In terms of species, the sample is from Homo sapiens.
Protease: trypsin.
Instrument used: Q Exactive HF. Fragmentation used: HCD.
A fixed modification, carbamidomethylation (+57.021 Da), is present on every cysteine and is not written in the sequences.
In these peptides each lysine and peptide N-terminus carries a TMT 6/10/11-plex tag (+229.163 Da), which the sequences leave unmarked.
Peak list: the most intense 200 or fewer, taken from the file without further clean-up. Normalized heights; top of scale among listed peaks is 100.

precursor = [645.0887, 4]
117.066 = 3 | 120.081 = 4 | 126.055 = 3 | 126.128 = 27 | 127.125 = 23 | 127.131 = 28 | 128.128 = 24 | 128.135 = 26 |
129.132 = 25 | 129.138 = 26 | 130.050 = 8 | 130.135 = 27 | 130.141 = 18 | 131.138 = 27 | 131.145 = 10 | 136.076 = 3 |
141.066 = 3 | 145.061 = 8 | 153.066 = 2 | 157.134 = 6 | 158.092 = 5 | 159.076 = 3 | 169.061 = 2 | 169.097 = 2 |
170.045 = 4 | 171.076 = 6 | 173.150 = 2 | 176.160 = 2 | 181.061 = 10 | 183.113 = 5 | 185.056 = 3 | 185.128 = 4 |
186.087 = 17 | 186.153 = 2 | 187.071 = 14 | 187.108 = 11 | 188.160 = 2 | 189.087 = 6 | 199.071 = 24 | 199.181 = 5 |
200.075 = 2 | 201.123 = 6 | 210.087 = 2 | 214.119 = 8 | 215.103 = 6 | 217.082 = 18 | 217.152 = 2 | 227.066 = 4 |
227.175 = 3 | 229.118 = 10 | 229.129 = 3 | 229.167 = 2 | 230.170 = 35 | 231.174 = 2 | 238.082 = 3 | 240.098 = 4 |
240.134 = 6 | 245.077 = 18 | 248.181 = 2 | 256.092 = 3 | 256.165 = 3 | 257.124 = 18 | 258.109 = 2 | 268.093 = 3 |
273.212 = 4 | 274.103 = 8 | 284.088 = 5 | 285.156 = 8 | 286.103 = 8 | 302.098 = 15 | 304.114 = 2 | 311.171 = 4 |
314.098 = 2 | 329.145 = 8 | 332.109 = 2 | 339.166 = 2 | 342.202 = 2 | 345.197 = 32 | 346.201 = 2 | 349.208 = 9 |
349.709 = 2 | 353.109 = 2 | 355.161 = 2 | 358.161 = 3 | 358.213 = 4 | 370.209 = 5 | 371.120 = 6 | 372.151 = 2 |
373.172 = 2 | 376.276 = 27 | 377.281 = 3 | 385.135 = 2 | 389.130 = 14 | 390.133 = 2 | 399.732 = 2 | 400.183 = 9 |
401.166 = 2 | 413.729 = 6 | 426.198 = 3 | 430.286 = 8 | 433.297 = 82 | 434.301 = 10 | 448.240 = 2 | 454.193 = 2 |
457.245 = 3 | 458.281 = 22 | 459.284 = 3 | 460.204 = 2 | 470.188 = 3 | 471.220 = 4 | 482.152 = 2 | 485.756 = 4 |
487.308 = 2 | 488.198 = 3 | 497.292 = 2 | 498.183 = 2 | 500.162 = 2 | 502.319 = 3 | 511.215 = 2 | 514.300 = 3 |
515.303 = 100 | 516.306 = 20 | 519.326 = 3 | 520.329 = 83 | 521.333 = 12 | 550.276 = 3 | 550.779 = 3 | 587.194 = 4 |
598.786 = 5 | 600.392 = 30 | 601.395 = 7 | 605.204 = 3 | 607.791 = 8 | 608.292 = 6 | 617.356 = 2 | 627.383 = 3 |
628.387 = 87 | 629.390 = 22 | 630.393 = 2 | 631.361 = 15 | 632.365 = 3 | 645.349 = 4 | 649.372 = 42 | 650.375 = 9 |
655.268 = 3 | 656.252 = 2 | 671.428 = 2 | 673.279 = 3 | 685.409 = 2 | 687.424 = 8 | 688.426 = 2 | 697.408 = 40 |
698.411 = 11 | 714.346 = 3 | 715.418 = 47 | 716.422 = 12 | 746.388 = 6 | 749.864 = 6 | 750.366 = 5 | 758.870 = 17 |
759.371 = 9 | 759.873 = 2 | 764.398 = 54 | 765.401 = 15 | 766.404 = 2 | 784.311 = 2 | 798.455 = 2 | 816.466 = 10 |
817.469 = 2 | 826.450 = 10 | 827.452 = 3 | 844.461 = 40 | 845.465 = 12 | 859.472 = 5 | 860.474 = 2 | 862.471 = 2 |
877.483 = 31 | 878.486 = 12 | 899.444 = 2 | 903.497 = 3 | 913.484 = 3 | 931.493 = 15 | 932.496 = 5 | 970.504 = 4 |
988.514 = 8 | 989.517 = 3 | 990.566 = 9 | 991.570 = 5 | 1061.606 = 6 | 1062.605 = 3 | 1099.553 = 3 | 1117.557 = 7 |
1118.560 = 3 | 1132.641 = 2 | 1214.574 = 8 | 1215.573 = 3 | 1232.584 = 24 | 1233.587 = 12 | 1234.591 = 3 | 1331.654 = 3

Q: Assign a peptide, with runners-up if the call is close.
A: DLGLSESGEDVNAAILDESGK
Match confidence: almost certain

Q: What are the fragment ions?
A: 117.07: SG-CO internal; 126.13: reporter ion; 127.13: reporter ion; 127.13: reporter ion; 128.13: reporter ion; 128.14: reporter ion; 129.13: reporter ion; 129.14: reporter ion; 130.14: reporter ion; 130.14: reporter ion; 131.14: reporter ion; 131.15: reporter ion; 145.06: SG internal; 157.13: AI-CO internal; 158.09: NA-CO internal; 159.08: GE-CO internal; 169.06: GE-H2O internal; 183.11: LS-H2O internal; 185.13: AI internal; 186.09: NA internal; 187.07: GE internal; 187.11: DV-CO internal; 189.09: SE-CO internal; 199.07: SE-H2O internal; 199.18: IL-CO internal; 200.08: SE-H2O internal M+1; 201.12: LS internal; 214.12: VN internal; 215.10: DV internal; 217.08: SE internal; 217.15: y2^2; 227.07: ED-H2O internal; 227.18: IL internal; 229.12: LD internal; 230.17: cleaved tag; 231.17: cleaved tag M+1; 245.08: ED internal; 256.09: ESG-H2O internal; 256.17: AAI internal; 257.12: NAA internal; 274.10: ESG internal; 284.09: GED-H2O internal; 285.16: VNA internal; 286.10: SES-H2O internal; 302.10: GED internal; 304.11: SES internal; 314.10: DES-H2O internal; 329.15: DVN internal; 332.11: DES internal; 342.20: ILD internal; 345.20: b1; 346.20: b1 M+1; 358.16: LDE internal; 370.21: NAAI internal; 376.28: y1; 377.28: y1 M+1; 389.13: SGED internal; 390.13: SGED internal M+1; 400.18: DVNA internal; 401.17: GEDV internal; 430.29: a2; 433.30: y2; 434.30: y2 M+1; 458.28: b2; 459.28: b2 M+1; 487.31: a3; 497.29: b3-H2O; 502.32: y3-H2O; 515.30: b3; 516.31: b3 M+1; 520.33: y3; 521.33: y3 M+1; 600.39: a4; 601.40: a4 M+1; 628.39: b4; 629.39: b4 M+1; 630.39: b4 M+2; 631.36: y4-H2O; 632.37: y4-H2O M+1; 649.37: y4; 650.38: y4 M+1; 687.42: a5; 688.43: a5 M+1; 697.41: b5-H2O; 698.41: b5-H2O M+1; 715.42: b5; 716.42: b5 M+1; 746.39: y5-H2O; 764.40: y5; 765.40: y5 M+1; 766.40: y5 M+2; 816.47: a6; 817.47: a6 M+1; 826.45: b6-H2O; 827.45: b6-H2O M+1; 844.46: b6; 845.47: b6 M+1; 859.47: y6-H2O; 860.47: y6-H2O M+1; 877.48: y6; 878.49: y6 M+1; 903.50: a7; 913.48: b7-H2O; 931.49: b7; 932.50: b7 M+1; 970.50: b8-H2O; 988.51: b8; 989.52: b8 M+1; 990.57: y7; 991.57: y7 M+1; 1061.61: y8; 1062.61: y8 M+1; 1099.55: b9-H2O; 1117.56: b9; 1118.56: b9 M+1; 1132.64: y9; 1214.57: b10-H2O; 1215.57: b10-H2O M+1; 1232.58: b10; 1233.59: b10 M+1; 1234.59: b10 M+2; 1331.65: b11

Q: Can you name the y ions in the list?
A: y1, y2, y3, y4, y5, y6, y7, y8 and y9.

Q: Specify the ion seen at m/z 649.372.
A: The peak at m/z 649.372 comes from y4, that is, the last 4 residues (ESGK), charge 1+.